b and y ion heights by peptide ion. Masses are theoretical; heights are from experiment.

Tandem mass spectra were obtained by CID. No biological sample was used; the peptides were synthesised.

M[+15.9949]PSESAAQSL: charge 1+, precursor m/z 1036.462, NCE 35
[332.127, 1] b3+ | [347.193, 3] y3+ | [418.230, 3] y4+ | [461.170, 10] b4+ | [489.267, 2] y5+ | [548.202, 10] b5+ |
[576.299, 8] y6+ | [619.239, 24] b6+ | [690.276, 48] b7+ | [705.341, 15] y7+ | [792.373, 18] y8+ | [818.335, 100] b8+ |
[889.426, 6] y9+ | [905.367, 65] b9+

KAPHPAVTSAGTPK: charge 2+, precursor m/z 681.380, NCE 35
[200.139, 1] b2+ | [244.166, 10] y2+ | [297.192, 1] b3+ | [331.179, 1] y7++ | [345.213, 1] y3+ | [351.208, 1] b7++ |
[402.235, 1] y4+ | [434.251, 18] b4+ | [473.272, 3] y5+ | [509.277, 1] b11++ | [531.304, 4] b5+ | [533.288, 21] y11++ |
[559.801, 7] b12++ | [560.304, 7] y6+ | [581.814, 53] y12++ | [602.341, 4] b6+ | [608.328, 6] b13++ | [617.333, 18] y13++ |
[661.352, 6] y7+ | [701.409, 4] b7+ | [760.420, 2] y8+ | [802.457, 1] b8+ | [831.457, 4] y9+ | [889.489, 3] b9+ |
[928.510, 100] y10+ | [960.526, 3] b10+ | [1017.548, 3] b11+ | [1065.569, 3] y11+ | [1118.595, 16] b12+ | [1162.621, 6] y12+ |
[1215.648, 2] b13+ | [1233.659, 3] y13+

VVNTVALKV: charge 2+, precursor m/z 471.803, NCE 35
[199.144, 34] b2+ | [246.181, 55] y2+ | [265.189, 1] y5++ | [313.187, 15] b3+ | [359.265, 50] y3+ | [414.235, 44] b4+ |
[422.269, 35] y8++ | [430.302, 39] y4+ | [513.303, 23] b5+ | [529.371, 17] y5+ | [584.340, 9] b6+ | [630.419, 14] y6+ |
[697.424, 36] b7+ | [744.461, 100] y7+ | [825.519, 31] b8+ | [843.530, 4] y8+

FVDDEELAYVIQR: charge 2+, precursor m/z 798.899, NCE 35
[247.144, 3] b2+ | [303.178, 15] y2+ | [362.171, 3] b3+ | [375.219, 1] y6++ | [416.262, 50] y3+ | [477.198, 6] b4+ |
[515.330, 74] y4+ | [606.241, 7] b5+ | [618.317, 1] y10++ | [675.830, 1] y11++ | [678.393, 100] y5+ | [725.365, 1] y12++ |
[735.283, 16] b6+ | [749.430, 80] y6+ | [848.367, 24] b7+ | [862.515, 38] y7+ | [919.404, 41] b8+ | [991.557, 25] y8+ |
[1082.468, 41] b9+ | [1120.600, 9] y9+ | [1181.536, 32] b10+ | [1235.627, 6] y10+ | [1294.620, 13] b11+ | [1350.654, 24] y11+ |
[1422.679, 5] b12+ | [1449.722, 1] y12+

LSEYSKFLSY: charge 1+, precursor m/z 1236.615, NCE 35
[382.197, 1] y3+ | [493.229, 5] b4+ | [529.266, 1] y4+ | [580.261, 7] b5+ | [657.361, 10] y5+ | [708.356, 21] b6+ |
[744.393, 9] y6+ | [855.425, 64] b7+ | [907.456, 9] y7+ | [968.509, 100] b8+ | [1036.499, 4] y8+ | [1055.541, 69] b9+ |
[1123.531, 2] y9+

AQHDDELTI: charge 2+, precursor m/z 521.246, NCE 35
[200.103, 1] b2+ | [233.150, 24] y2+ | [284.112, 1] b5++ | [337.162, 1] b3+ | [346.234, 2] y3+ | [348.633, 1] b6++ |
[405.175, 2] b7++ | [452.189, 1] b4+ | [455.699, 100] b8++ | [475.276, 3] y4+ | [485.727, 2] y8++ | [567.216, 2] b5+ |
[590.303, 1] y5+ | [696.258, 5] b6+ | [705.330, 1] y6+ | [809.342, 47] b7+ | [842.389, 1] y7+ | [910.390, 29] b8+ |
[970.448, 1] y8+

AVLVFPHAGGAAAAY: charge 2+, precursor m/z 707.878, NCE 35
[253.118, 5] y2+ | [284.197, 14] b3+ | [324.155, 3] y3+ | [383.265, 15] b4+ | [395.193, 3] y4+ | [418.245, 1] b8++ |
[443.214, 1] y10++ | [446.756, 1] b9++ | [466.230, 1] y5+ | [516.749, 4] y11++ | [523.251, 1] y6+ | [530.334, 14] b5+ |
[546.303, 9] b12++ | [566.283, 7] y12++ | [580.273, 1] y7+ | [581.822, 40] b13++ | [617.341, 100] b14++ | [622.825, 31] y13++ |
[627.386, 1] b6+ | [651.310, 1] y8+ | [672.359, 1] y14++ | [764.445, 1] b7+ | [788.369, 3] y9+ | [835.482, 2] b8+ |
[885.421, 44] y10+ | [892.504, 2] b9+ | [949.525, 1] b10+ | [1020.562, 9] b11+ | [1032.490, 63] y11+ | [1091.600, 12] b12+ |
[1131.558, 12] y12+ | [1162.637, 16] b13+ | [1233.674, 4] b14+ | [1244.642, 4] y13+

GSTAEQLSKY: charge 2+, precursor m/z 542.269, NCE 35
[182.081, 37] y1+ | [246.108, 1] b3+ | [310.176, 20] y2+ | [317.146, 3] b4+ | [384.200, 1] y6++ | [397.208, 26] y3+ |
[419.719, 1] y7++ | [446.188, 10] b5+ | [451.733, 29] b9++ | [470.243, 11] y8++ | [510.292, 11] y4+ | [513.759, 3] y9++ |
[574.247, 11] b6+ | [638.351, 11] y5+ | [687.331, 24] b7+ | [767.393, 12] y6+ | [774.363, 28] b8+ | [838.430, 6] y7+ |
[902.458, 100] b9+ | [939.478, 3] y8+

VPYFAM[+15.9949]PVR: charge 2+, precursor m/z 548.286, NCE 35
[175.119, 1] y1+ | [197.128, 4] b2+ | [259.641, 1] y4++ | [274.187, 1] y2+ | [295.160, 1] y5++ | [360.192, 4] b3+ |
[368.694, 1] y6++ | [371.240, 9] y3+ | [450.226, 12] y7++ | [498.752, 100] y8++ | [507.260, 5] b4+ | [518.276, 6] y4+ |
[578.297, 2] b5+ | [589.313, 19] y5+ | [725.333, 5] b6+ | [736.381, 20] y6+ | [822.385, 1] b7+ | [899.444, 26] y7+ |
[921.454, 2] b8+ | [996.497, 3] y8+

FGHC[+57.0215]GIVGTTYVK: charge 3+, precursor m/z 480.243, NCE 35
[147.113, 1] y1+ | [171.582, 1] b3++ | [205.097, 1] b2+ | [205.126, 1] y3++ | [246.181, 1] y2+ | [251.597, 1] b4++ |
[255.650, 1] y4++ | [280.108, 1] b5++ | [306.174, 2] y5++ | [334.684, 3] y6++ | [336.650, 38] b6++ | [342.156, 2] b3+ |
[384.219, 35] y7++ | [386.184, 71] b7++ | [409.245, 5] y3+ | [414.695, 10] b8++ | [440.761, 1] y8++ | [465.219, 3] b9++ |
[502.187, 3] b4+ | [510.292, 10] y4+ | [515.742, 2] b10++ | [549.287, 3] y10++ | [559.208, 3] b5+ | [597.274, 2] b11++ |
[611.340, 16] y5+ | [617.816, 1] y11++ | [646.327, 12] y12++ | [646.808, 12] b12++ | [668.361, 100] y6+ | [672.292, 59] b6+ |
[767.430, 30] y7+ | [771.361, 11] b7+ | [828.382, 2] b8+ | [880.514, 1] y8+ | [929.430, 1] b9+ | [937.535, 1] y9+ |
[1030.477, 1] b10+ | [1097.566, 1] y10+ | [1193.541, 1] b11+